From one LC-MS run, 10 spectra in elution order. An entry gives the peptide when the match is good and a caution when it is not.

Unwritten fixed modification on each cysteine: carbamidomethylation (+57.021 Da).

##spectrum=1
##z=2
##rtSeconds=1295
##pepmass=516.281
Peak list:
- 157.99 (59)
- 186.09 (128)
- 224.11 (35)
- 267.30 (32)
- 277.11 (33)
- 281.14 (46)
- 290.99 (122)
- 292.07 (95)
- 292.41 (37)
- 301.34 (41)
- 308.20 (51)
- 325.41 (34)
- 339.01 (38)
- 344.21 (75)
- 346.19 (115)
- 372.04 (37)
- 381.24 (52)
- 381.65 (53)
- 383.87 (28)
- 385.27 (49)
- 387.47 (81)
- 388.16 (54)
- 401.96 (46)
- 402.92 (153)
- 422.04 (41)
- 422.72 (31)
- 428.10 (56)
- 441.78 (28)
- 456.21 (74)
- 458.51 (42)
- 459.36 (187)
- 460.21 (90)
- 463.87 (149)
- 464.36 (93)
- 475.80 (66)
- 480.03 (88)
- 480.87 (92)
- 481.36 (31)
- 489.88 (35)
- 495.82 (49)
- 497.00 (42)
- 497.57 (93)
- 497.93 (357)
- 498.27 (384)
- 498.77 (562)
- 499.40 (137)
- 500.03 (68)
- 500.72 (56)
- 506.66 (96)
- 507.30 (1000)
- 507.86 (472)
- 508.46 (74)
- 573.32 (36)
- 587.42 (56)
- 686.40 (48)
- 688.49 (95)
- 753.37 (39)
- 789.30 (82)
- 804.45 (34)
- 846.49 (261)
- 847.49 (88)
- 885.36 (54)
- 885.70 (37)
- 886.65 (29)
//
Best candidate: NAGTTQIAQK [near certain]
Interpreted peaks:
m/z 346.19: y3
m/z 459.36: y4
m/z 587.42: y5
m/z 688.49: y6
m/z 846.49: y8
m/z 186.09: b2
m/z 344.21: b4
m/z 573.32: b6
m/z 686.40: b7
m/z 885.36: b9
m/z 428.10: b5-NH3
m/z 507.30: precursor-H2O^2
m/z 847.49: y8 13C

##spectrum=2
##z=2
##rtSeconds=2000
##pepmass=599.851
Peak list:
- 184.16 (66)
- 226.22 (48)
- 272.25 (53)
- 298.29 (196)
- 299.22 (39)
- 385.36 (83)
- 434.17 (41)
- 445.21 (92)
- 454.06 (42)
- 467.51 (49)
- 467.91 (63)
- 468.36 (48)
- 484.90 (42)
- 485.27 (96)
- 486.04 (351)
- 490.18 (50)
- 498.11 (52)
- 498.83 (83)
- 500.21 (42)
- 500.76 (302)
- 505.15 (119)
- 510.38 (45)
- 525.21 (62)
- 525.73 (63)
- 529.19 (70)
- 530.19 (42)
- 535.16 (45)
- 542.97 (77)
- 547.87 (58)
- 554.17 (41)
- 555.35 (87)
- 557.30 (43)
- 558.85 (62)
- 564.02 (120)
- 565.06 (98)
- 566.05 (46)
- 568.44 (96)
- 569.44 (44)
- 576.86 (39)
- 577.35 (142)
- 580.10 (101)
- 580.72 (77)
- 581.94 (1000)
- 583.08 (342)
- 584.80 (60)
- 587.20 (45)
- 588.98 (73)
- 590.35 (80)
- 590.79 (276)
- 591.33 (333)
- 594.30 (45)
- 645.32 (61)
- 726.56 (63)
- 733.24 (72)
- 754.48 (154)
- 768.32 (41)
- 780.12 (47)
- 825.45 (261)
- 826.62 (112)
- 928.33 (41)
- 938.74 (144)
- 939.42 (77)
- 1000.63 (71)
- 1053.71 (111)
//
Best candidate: AARAEIAAALNK [near certain]
Interpreted peaks:
m/z 445.21: y4
m/z 587.20: y6
m/z 754.48: b8
m/z 825.45: b9
m/z 938.74: b10
m/z 555.35: y11-H2O^2
m/z 594.30: b6-H2O
m/z 591.33: precursor-H2O^2
m/z 826.62: b9 13C

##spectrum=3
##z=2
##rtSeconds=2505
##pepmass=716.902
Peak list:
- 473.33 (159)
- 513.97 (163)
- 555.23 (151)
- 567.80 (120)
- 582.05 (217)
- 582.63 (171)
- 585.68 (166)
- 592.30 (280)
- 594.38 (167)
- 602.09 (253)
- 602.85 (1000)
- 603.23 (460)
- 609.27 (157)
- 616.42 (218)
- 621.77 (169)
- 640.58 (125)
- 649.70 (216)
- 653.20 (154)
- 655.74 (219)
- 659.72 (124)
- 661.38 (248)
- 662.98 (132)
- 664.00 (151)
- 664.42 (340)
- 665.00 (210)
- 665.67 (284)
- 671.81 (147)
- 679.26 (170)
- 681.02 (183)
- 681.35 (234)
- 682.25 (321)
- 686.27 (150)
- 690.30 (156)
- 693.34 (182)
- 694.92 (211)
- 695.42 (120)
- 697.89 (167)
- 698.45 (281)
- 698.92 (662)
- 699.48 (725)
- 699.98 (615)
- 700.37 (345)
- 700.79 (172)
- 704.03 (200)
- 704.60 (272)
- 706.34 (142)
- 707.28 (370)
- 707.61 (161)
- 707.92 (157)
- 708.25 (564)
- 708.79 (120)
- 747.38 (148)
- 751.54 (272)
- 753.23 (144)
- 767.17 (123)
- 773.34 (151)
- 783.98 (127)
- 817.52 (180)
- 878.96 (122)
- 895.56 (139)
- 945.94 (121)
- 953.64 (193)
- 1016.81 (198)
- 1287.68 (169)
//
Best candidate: GRDVYILGAANVGK [very likely]
Interpreted peaks:
m/z 616.42: y7
m/z 704.60: b6
m/z 817.52: b7
m/z 1016.81: b10
m/z 708.25: precursor-H2O^2

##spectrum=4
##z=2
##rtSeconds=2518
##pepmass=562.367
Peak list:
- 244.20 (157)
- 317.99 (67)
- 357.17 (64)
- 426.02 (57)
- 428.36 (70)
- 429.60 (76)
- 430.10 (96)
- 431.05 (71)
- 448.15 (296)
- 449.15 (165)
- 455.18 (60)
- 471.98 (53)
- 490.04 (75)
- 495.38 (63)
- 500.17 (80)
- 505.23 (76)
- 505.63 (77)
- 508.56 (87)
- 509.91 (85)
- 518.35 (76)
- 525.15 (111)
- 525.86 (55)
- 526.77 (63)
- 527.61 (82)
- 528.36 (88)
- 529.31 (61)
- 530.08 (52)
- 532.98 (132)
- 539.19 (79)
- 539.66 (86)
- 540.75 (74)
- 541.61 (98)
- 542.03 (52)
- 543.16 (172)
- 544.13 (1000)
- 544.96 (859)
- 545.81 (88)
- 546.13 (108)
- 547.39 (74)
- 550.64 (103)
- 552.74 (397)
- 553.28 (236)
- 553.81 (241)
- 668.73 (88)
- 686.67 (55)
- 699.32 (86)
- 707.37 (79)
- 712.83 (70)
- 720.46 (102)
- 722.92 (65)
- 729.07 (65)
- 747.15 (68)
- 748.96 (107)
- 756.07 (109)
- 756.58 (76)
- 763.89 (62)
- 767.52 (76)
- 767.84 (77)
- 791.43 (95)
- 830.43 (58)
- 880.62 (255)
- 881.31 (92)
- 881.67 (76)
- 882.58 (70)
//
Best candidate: SLRPTLVLPK [very likely]
Interpreted peaks:
m/z 244.20: y2
m/z 880.62: b8
m/z 553.28: precursor-H2O^2

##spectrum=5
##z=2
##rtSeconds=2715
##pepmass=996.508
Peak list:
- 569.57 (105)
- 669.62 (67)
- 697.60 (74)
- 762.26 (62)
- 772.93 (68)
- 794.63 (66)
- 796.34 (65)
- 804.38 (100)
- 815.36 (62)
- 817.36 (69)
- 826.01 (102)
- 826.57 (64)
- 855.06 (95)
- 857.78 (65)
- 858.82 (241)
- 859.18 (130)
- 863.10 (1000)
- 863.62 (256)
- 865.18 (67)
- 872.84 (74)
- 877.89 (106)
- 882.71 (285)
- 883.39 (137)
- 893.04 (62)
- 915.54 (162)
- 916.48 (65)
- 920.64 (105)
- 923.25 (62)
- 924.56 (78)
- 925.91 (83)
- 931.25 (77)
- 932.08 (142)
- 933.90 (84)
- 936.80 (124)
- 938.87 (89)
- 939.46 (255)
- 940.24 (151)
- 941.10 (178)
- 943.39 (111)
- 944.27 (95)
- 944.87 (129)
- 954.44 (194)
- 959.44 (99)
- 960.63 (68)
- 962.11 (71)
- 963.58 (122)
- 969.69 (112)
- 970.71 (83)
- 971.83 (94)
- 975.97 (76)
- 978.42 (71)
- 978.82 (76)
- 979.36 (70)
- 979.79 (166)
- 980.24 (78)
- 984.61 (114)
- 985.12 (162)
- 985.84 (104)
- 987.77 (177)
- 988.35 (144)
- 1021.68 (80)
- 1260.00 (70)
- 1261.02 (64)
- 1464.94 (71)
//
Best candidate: SGTSLSSLMSTNEKPPEVK [very likely]
Interpreted peaks:
m/z 569.57: y5
m/z 697.60: y6
m/z 826.57: y7
m/z 924.56: y17^2
m/z 987.77: precursor-H2O^2

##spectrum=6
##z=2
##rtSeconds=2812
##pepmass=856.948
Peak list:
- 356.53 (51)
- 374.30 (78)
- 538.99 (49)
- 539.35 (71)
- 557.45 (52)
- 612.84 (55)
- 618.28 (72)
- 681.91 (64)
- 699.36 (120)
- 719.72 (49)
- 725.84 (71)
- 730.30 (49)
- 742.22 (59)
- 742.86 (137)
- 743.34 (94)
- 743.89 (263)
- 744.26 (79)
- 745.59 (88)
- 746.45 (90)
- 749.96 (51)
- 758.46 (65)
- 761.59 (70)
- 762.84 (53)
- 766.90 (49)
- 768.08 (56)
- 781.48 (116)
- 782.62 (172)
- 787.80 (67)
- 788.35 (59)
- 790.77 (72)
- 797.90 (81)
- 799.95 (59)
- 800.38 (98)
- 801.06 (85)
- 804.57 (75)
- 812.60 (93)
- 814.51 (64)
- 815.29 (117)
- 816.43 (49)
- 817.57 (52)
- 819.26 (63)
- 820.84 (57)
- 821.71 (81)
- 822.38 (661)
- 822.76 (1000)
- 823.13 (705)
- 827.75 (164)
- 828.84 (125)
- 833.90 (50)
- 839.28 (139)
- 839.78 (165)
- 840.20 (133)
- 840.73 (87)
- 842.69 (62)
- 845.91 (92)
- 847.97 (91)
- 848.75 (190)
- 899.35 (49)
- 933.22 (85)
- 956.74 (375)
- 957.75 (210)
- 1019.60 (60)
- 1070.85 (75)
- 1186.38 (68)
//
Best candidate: [Gln->pyro-Glu]-QLSSSASLPLKEDQAR [very likely]
Interpreted peaks:
m/z 374.30: y3
m/z 618.28: y5
m/z 746.45: y6
m/z 956.74: y8
m/z 557.45: b6
m/z 847.97: precursor-H2O^2
m/z 848.75: precursor-NH3^2
m/z 957.75: y8 13C

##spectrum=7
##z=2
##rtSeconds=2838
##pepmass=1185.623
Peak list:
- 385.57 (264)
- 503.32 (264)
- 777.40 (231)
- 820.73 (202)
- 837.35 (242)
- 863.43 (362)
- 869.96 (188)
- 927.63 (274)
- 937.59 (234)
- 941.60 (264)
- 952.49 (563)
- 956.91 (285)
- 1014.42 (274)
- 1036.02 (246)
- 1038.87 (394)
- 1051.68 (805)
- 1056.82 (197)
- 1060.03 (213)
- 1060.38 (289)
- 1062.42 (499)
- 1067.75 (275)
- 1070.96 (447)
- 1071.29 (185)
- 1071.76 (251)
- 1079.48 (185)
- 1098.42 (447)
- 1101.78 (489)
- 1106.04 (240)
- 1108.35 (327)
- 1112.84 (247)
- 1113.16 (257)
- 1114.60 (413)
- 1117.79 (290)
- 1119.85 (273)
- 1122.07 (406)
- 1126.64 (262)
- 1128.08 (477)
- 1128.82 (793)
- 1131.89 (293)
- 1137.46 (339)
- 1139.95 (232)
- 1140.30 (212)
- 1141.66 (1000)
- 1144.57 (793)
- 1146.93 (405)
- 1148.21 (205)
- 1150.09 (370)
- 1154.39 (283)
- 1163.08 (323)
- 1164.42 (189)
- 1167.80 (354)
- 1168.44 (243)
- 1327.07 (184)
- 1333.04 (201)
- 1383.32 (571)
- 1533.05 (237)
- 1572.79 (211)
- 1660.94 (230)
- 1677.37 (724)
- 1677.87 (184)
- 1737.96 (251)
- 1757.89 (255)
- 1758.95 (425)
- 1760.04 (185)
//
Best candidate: VNGYSEIEREKLNLINSTYK [very likely]
Interpreted peaks:
m/z 952.49: y8
m/z 1758.95: b15
m/z 1112.84: b19^2
m/z 503.32: b5-H2O
m/z 1760.04: b15 13C

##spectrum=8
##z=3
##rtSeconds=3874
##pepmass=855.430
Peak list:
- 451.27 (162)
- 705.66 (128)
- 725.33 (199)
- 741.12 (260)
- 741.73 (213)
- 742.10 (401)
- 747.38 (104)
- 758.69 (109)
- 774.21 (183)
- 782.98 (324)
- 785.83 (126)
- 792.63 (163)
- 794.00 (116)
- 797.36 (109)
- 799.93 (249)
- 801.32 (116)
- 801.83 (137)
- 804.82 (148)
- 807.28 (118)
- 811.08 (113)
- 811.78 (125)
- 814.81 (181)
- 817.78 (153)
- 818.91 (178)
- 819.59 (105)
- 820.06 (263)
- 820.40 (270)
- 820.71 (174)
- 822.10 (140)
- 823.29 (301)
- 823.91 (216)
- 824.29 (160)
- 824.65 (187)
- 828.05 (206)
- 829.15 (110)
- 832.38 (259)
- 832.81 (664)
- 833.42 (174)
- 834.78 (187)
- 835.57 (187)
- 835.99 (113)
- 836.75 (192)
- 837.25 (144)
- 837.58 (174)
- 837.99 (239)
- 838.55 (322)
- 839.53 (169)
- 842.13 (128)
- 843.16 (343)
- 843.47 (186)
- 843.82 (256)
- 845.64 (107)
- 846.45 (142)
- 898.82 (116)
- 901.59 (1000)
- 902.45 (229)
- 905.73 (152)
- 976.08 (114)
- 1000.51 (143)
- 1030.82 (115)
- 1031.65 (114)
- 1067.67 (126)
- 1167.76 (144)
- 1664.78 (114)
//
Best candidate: TIAETVGNTVDENGYVPVICGLSR [toss-up]
Interpreted peaks:
m/z 901.59: y8
m/z 451.27: y8^2
m/z 1000.51: y9
m/z 782.98: b15^2
m/z 832.81: b16^2
m/z 823.29: b16-H2O^2
m/z 902.45: y8 13C

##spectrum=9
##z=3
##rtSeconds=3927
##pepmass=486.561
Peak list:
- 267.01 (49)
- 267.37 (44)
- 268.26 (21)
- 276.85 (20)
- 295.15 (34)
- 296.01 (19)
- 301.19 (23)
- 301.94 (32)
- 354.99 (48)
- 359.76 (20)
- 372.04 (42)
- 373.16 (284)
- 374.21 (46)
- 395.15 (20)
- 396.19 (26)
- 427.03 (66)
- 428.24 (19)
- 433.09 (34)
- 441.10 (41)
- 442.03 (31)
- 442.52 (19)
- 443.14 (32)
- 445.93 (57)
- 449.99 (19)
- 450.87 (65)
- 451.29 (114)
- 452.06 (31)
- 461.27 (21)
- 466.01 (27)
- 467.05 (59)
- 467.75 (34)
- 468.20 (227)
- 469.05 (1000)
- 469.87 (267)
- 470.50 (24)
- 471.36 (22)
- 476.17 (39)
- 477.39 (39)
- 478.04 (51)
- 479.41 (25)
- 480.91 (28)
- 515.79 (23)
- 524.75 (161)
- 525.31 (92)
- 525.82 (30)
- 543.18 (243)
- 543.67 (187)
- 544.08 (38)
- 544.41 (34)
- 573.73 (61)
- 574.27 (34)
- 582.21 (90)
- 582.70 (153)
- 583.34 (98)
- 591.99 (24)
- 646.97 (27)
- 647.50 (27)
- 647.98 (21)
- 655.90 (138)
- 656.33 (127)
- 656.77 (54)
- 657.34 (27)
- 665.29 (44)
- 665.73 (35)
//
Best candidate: EIEFCPGTDYVK [toss-up]
Interpreted peaks:
m/z 543.67: y9^2
m/z 468.20: b8^2
m/z 525.31: b9^2

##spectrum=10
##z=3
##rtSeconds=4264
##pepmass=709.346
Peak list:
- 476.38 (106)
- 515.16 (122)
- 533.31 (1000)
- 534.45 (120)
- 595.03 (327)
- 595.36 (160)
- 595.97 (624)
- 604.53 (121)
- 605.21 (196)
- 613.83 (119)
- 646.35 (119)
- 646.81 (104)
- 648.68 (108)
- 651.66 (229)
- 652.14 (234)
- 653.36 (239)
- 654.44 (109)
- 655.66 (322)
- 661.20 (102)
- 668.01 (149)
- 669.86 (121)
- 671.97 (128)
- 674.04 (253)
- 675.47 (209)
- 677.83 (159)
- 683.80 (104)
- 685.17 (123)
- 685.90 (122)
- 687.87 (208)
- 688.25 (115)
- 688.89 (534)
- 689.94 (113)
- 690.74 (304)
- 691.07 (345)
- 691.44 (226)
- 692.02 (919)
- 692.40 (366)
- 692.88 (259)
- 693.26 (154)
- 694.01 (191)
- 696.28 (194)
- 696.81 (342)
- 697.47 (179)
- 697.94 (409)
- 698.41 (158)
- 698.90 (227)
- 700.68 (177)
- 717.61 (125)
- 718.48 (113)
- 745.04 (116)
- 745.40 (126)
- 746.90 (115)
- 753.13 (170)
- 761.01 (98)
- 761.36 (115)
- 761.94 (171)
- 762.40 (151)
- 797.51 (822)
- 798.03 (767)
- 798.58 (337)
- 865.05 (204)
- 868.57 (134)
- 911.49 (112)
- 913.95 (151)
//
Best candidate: WECGGYDVSDVNRVRVSK [toss-up]
Interpreted peaks:
m/z 797.51: y14^2
m/z 533.31: b4
m/z 753.13: b6
m/z 692.02: b12^2
m/z 534.45: b4 13C

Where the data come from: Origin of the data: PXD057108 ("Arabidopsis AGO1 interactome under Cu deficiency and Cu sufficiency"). Sample from Arabidopsis thaliana. The study searches for proteins interacting with ARGONAUTE 1 (AGO1) in Arabidopsis seedlings grown under copper deficiency or copper sufficiency. Twin-Strep-tagged AGO1 complexes from independent transgenic lines were affinity purified and identified by tandem MS, with a TST-GFP line as a control for nonspecific binding. Sample conditions: strain: Col-0; material: seedlings; time: 12 days growth; extract: Strep-Tactin affinity purification of TST-AGO1 complexes. Digestion protease: trypsin. Which instrument and fragmentation? Orbitrap Fusion and CID. Fragments were measured at unit resolution, so match them within 0.5 m/z.